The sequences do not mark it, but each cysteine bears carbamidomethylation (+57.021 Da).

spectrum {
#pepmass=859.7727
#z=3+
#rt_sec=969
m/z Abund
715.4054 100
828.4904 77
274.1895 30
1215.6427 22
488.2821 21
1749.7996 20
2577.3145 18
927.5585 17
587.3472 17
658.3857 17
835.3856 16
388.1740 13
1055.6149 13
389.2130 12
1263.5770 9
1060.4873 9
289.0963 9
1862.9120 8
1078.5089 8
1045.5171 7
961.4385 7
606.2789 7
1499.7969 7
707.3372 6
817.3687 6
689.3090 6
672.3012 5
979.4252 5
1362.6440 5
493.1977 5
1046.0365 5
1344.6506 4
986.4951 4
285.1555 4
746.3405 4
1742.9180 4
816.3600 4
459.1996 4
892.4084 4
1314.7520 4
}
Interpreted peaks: y2 at 274.1895; internal VGQ at 285.1555; internal CQ at 289.0963; y3 at 389.2130; b4 at 459.1996; y4 at 488.2821; y5 at 587.3472; b5 at 606.2789; y6 at 658.3857; b6-18 at 689.3090; y7 at 715.4054; b7-18 at 746.3405; b8-18 at 817.3687; y8 at 828.4904; b8 at 835.3856; b9 at 892.4084; y9 at 927.5585; b10-18 at 961.4385; b10 at 979.4252; y10 at 1055.6149; b11-18 at 1060.4873; b11 at 1078.5089; y11 at 1215.6427; b13 at 1263.5770; b14-18 at 1344.6506; b14 at 1362.6440; y14 at 1499.7969; y17 at 1742.9180; b17 at 1749.7996; b18 at 1862.9120
Peptide call: ITDEFTGAGSVGQVCQVIGAVVDVR
Reliability: 0.99
Runners-up: n/a
PTMs: only the fixed ones; Chemical formula: C110H181N31O38S; Matched intensity: 87%; Bonds covered: 17 of 24; Residues whose order the peaks leave open: I1-E4, T6-A8, G12-Q13, V24-R25

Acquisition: Experimental condition: organism: Hordeum vulgare; material: seed embryo; extract: phosphopeptide enrichment (HAMMOC). Digestion was done with trypsin. Note that the instrument was TripleTOF 5600.